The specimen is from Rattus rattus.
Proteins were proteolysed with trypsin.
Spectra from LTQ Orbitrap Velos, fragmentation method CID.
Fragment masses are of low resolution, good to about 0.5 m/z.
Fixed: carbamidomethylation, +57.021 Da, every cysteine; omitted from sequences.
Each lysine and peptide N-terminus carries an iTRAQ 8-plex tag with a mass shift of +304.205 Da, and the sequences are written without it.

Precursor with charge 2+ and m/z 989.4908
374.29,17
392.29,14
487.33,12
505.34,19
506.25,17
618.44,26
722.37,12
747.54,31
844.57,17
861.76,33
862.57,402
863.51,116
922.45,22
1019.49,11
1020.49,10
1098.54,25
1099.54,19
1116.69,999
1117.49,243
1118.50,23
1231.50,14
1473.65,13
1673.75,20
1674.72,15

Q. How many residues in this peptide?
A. Length: 16 residues.

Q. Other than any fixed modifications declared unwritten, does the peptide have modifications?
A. No reportable modification.

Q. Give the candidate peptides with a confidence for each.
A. SILEDPPSISEGCGGR (prob. 0.99)

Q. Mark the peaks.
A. b1 (392.29), b2-H2O (487.33), b2 (505.34), y5 (506.25), b3 (618.44), y7 (722.37), b4 (747.54), b5-H2O (844.57), b5 (862.57), b5 isotope (863.51), y9 (922.45), y10 (1019.49), y11-H2O (1098.54), y11 (1116.69)